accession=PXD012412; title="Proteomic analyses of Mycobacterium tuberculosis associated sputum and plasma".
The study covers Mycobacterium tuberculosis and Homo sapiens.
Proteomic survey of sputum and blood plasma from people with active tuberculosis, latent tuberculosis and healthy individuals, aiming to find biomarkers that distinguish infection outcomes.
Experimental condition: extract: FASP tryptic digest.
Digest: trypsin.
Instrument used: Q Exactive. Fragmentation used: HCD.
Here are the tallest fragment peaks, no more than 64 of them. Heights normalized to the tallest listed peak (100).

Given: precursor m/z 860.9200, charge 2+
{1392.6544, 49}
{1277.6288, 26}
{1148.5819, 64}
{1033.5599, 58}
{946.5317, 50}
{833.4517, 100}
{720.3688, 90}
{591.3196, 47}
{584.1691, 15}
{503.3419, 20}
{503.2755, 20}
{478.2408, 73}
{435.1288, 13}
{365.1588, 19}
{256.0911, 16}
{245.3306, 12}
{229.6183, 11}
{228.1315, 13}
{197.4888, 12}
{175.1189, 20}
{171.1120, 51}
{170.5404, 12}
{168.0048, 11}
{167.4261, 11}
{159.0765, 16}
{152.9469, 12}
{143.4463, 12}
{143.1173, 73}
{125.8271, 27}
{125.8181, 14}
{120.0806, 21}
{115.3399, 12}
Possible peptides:
  GLGTDEDSLIEIICSR - 0.99
PTMs: none | Bond coverage: 13 of 15 | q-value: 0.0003 | Order not fixed by the main ion series: G1-L2, C14-S15
Matched peaks:
ion	m/z
y1	175.1189
y3	365.1588
y4	478.2408
y5	591.3196
y6	720.3688
y7	833.4517
y8	946.5317
y9	1033.5599
y10	1148.5819
y11	1277.6288
y12	1392.6544
b2	171.1120
b3	228.1315
a2	143.1173
int(GT)	159.0765